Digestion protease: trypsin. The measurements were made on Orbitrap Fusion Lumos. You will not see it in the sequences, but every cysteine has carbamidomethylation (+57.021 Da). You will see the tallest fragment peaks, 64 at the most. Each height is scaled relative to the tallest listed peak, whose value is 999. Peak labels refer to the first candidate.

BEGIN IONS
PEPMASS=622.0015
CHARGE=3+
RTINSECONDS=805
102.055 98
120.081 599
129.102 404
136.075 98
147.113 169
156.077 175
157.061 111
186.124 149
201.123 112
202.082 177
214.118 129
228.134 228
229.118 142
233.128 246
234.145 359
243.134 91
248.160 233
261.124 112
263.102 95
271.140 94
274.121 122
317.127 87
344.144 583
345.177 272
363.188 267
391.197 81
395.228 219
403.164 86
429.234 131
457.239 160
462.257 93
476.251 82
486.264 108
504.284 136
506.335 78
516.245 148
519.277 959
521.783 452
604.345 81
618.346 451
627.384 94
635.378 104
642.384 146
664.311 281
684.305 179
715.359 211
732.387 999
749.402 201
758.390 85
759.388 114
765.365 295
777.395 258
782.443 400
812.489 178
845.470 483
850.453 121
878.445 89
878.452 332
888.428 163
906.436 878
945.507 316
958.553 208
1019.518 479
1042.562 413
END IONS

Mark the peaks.
147.113 y1; 234.145 y2; 363.188 y3; 462.257 y4; 519.277 y5; 618.346 y6; 732.387 y7; 845.470 y8; 958.553 y9; 263.102 b2; 391.197 b3; 504.284 b4; 664.311 b5; 777.395 b6; 906.436 b7; 1019.518 b8; 129.102 y1-H2O; 345.177 y3-H2O; 715.359 y7-NH3; 759.388 b6-H2O; 888.428 b7-H2O; 749.402 a6; 878.445 a7; 186.124 int(NV-CO); 201.123 int(VE-CO); 214.118 int(NV); 228.134 int(LN); 229.118 int(VE); 243.134 int(LE); 271.140 int(NVG); 274.121 int(LC); 403.164 int(CLE); 516.245 int(LCLE); 102.055 E immonium; 120.081 F immonium

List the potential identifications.
* FDKLCLELLNVGVESK [almost certain]

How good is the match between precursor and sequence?
+0.8 ppm, based on a calculated m/z of 622.0010.